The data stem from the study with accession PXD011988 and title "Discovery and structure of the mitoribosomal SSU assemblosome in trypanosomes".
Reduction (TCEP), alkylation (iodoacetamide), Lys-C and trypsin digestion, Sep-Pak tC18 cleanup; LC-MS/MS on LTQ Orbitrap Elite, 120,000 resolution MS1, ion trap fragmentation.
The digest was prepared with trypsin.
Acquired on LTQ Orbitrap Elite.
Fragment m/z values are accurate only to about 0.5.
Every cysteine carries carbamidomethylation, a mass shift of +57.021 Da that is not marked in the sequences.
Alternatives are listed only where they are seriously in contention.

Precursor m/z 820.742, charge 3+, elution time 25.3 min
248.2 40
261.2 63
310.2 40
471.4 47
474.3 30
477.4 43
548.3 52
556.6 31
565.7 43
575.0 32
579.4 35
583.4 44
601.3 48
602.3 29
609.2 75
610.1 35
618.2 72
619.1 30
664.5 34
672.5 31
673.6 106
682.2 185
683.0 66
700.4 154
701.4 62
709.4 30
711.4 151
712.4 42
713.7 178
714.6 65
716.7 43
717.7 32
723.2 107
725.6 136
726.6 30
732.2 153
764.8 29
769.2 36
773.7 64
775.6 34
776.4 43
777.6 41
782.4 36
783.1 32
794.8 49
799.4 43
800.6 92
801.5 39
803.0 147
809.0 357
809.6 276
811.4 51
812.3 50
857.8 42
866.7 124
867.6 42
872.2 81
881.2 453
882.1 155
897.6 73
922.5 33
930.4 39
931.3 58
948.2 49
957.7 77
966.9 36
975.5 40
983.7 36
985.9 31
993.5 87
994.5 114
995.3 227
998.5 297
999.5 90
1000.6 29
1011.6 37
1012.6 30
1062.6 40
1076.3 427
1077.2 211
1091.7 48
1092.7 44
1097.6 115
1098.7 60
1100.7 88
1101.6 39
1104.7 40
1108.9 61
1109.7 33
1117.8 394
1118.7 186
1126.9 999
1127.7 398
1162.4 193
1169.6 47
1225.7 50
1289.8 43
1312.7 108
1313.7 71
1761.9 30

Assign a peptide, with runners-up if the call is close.
HATYGAVPLTHSQVTSVYATDGGK
Assignment confidence: 99%

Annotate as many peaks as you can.
261.2 [y3 +GGK], 477.4 [y5 +TD], 548.3 [y6 +A], 711.4 [y7 +Y], 897.6 [y9 +SV], 998.5 [y10 +T], 1097.6 [y11 +V], 1225.7 [y12 +Q], 1312.7 [y13 +S], 725.6 [y14++ +H], 881.2 [y17++ +PLT], 994.5 [y20++ +GAV], 1076.3 [y21++ +Y], 1126.9 [y22++ +T], 1162.4 [y23++ +A], 310.2 [b3 +HAT], 601.3 [b6 +YGA], 700.4 [b7 +V], 1011.6 [b10 +PLT], 575.0 [b11++ +H], 682.2 [b13++ +SQ], 732.2 [b14++ +V], 782.4 [b15++ +T], 1100.7 [b21++], 872.2 [y17-H2O++], 1117.8 [y22-H2O++], 993.5 [b10-H2O], 673.6 [b13-H2O++], 723.2 [b14-H2O++], 866.7 [b17-H2O++], 701.4 [b7 isotope], 712.4 [y7 isotope], 999.5 [y10 isotope], 1012.6 [b10 isotope], 1098.7 [y11 isotope], 1313.7 [y13 isotope]

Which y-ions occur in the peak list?
y3, y5, y6, y7, y9, y10, y11, y12, y13, y14, y17, y20, y21, y22 and y23.

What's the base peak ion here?
The ion at m/z 1126.9 is y22++, corresponding to the last 22 residues (TYGAVPLTHSQVTSVYATDGGK), charge 2+.

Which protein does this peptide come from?
Uncharacterized protein (Tb06.26G9.580, Q587C2), residues 18 to 41.